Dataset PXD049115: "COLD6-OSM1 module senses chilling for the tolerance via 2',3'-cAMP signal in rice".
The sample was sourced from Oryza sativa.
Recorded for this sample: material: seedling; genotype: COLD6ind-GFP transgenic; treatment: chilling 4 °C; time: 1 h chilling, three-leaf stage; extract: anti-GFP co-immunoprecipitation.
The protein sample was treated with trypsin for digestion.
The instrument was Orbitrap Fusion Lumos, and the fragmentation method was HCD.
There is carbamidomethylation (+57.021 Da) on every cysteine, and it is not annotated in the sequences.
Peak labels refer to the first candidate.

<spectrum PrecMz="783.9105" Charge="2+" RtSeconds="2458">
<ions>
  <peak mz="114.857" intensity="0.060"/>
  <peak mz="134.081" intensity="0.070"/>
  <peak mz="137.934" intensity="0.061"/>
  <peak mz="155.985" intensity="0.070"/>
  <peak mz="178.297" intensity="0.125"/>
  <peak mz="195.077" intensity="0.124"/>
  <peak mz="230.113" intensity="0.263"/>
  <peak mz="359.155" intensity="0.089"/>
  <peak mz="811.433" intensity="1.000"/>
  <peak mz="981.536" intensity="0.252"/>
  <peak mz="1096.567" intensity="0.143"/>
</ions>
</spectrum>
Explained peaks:
  811.433 y7
  981.536 y9
  230.113 b2
  359.155 b3
Candidate: TQELNGIPPEAIER
Confidence in the match: fairly high
Not ruled out: n/a
Calculated monoisotopic mass: 1565.8049 Da
Precursor error: +1.0 ppm
Intensity explained: 71%
Backbone bonds with an ion: 4 of 13
Species: Oryza sativa
Observed mass: 1565.806 Da
Order not shown by the fragments: T1-Q2, L4-N5, G6-I7, P8-R14